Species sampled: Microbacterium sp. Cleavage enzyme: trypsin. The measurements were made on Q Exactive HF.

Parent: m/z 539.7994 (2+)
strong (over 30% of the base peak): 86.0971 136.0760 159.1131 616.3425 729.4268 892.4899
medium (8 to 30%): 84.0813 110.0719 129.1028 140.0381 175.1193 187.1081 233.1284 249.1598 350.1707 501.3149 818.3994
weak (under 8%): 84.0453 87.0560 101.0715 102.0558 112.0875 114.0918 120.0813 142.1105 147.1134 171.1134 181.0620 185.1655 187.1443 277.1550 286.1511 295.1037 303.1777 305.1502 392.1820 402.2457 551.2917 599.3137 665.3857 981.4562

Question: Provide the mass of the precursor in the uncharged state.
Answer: Using (m/z − 1.00728) × 2, the mass is 1077.584 Da.

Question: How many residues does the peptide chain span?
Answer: It contains 9 residues.

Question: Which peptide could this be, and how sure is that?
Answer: SVYLDVVQR, probability 99%

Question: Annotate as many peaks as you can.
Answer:
ion	m/z
immonium Q-NH3	84.05
immonium L/I	86.10
immonium Q	101.07
immonium R-NH3	112.09
immonium Y	136.08
a_2	159.11
y_1	175.12
b_2	187.11
internal YL-CO	249.16
internal YL	277.16
y_2-NH3	286.15
y_2	303.18
b_3	350.17
internal YLD	392.18
y_3	402.25
y_4	501.31
y_5-NH3	599.31
y_5	616.34
y_6	729.43
y_7	892.49

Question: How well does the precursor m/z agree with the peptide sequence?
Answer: By calculation the m/z is 539.7982, which means an error of +2.2 ppm.

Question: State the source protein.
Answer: Dihydrolipoamide acetyltransferase (MLI01_00900, A0A4Y4B067, Microbacterium maritypicum), residues 55 to 63 (not unique: other genes encoding it, 2).

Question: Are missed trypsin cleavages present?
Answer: No site was missed.

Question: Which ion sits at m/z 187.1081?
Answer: It is b_2 at m/z 187.1081: the first 2 residues (SV), charge 1+.